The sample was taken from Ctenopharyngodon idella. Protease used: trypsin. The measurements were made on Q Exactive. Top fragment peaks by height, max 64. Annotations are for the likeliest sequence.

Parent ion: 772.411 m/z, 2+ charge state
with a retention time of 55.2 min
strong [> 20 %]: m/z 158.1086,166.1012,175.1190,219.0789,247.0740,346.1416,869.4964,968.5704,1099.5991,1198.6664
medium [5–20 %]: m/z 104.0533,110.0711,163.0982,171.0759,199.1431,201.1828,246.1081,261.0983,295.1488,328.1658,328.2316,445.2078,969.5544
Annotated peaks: [(247.0740, "b2"), (346.1416, "b3"), (869.4964, "y7"), (219.0789, "a2"), (1099.5991, "y9"), (175.1190, "y1"), (1198.6664, "y10"), (968.5704, "y8"), (445.2078, "b4"), (295.1488, "y2-NH3"), (110.0711, "immonium H"), (199.1431, "int(VV)"), (328.1658, "int(MVP)"), (104.0533, "immonium M")]
ID: DMVVMVPTFVLHR
Estimated confidence: high, 99%
Could also be: nothing close
Chemical formula: C70H114N18O17S2
Share of listed intensity explained: 78%
Precursor neutral mass: 1542.807 Da
Stretches of unproven order: D1-M2, P7-H12